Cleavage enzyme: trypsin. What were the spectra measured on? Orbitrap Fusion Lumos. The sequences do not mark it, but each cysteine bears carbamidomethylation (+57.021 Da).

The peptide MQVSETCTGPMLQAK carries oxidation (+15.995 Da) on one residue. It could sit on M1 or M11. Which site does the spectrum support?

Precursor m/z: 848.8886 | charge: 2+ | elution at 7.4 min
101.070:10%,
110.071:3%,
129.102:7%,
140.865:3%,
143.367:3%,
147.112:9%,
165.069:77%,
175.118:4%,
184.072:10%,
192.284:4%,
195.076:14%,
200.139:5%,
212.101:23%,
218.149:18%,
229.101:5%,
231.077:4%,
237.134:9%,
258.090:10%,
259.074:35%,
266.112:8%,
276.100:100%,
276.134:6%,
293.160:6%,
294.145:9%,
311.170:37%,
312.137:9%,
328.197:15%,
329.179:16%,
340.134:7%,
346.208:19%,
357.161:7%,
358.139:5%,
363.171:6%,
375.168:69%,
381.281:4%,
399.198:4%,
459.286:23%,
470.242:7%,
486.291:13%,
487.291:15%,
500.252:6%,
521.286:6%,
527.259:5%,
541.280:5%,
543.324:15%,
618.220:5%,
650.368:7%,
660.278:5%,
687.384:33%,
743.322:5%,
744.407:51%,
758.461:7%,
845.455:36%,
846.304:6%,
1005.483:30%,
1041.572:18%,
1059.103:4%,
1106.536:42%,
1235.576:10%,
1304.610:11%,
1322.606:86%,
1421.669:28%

The modification must be on M1, not on M11, to fit b2 at 276.100, b3 at 375.168 and y12 at 1322.606. The position is M1, as in M[+15.9949]QVSETCTGPMLQAK.

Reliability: 99%
Peak labels: imm Q (101.07); y1-H2O (129.10); y1 (147.11); y2-H2O (200.14); b2-CH4SO (212.10); y2 (218.15); internal PM (229.10); b2-H2O (258.09); b2-NH3 (259.07); b2 (276.10); b3-CH4SO (311.17); y3-H2O (328.20); y3-NH3 (329.18); y3 (346.21); b3-H2O (357.16); b3-NH3 (358.14); b3 (375.17); y4 (459.29); internal PMLQ (470.24); internal PMLQA (541.28); y6 (687.38); y7 (744.41); y8 (845.46); y9 (1005.48); y10 (1106.54); y11 (1235.58); y12-H2O (1304.61); y12 (1322.61); y13 (1421.67)